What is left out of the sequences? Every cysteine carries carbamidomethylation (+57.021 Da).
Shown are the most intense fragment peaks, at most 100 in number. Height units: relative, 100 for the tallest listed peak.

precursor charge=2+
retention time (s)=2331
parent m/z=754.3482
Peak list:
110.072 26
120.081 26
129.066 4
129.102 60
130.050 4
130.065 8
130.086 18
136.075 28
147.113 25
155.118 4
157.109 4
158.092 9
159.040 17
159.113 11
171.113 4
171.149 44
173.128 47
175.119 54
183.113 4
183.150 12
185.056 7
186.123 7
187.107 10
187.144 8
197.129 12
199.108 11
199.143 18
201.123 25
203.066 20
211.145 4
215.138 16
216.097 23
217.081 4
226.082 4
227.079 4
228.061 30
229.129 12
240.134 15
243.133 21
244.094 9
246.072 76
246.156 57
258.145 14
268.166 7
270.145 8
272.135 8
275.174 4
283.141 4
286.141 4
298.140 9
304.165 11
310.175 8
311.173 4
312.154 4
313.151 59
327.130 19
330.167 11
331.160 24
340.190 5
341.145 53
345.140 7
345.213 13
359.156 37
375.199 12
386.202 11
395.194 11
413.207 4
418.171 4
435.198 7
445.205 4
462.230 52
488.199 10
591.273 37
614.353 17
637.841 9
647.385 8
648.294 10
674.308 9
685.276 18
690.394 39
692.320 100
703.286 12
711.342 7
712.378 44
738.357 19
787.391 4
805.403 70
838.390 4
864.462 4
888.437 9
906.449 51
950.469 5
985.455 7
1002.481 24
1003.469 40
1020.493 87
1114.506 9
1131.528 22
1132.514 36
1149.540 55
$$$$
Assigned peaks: 157.109 y1-H2O; 158.092 y1-NH3; 159.040 b1; 173.128 int. SL-CO; 175.119 y1; 183.113 int. SL-H2O; 187.144 int. TL-CO; 197.129 int. TL-H2O; 201.123 int. SL; 215.138 int. TL; 216.097 int. NT; 217.081 int. ES; 226.082 int. EN-H2O; 228.061 b2-H2O; 229.129 y2-NH3; 243.133 int. LE; 244.094 int. EN; 246.072 b2; 246.156 y2; 312.154 int. SLE-H2O; 327.130 int. ENT-H2O; 330.167 int. SLE; 331.160 a3; 341.145 b3-H2O; 345.140 int. ENT; 359.156 b3; 375.199 y3; 445.205 y4-NH3; 462.230 y4; 488.199 b4; 591.273 y5; 674.308 y6-H2O; 685.276 b6-H2O; 692.320 y6; 703.286 b6; 787.391 y7-H2O; 805.403 y7; 888.437 y8-H2O; 906.449 y8; 1002.481 y9-H2O; 1003.469 y9-NH3; 1020.493 y9; 1131.528 y10-H2O; 1132.514 y10-NH3; 1149.540 y10
Rank 1: [+43.0058]-DSLENTLTESEAR (prob. 99%)
Chemical formula: C59H98N18O28 | Monoisotopic mass: 1506.6798 Da | Mass error: +1.4 ppm | Explained intensity: 62% | Order taken from the database: none

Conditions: Taxonomy: Homo sapiens. Recorded for this sample: material: lung tissue; clinical group: lung squamous cell carcinoma tumor; method: label-free LC-MS/MS, Q Exactive, basic reversed-phase fractionation; fraction: bRPLC fraction 02. Enzymatic digestion was performed using trypsin. Ions fragmented via HCD.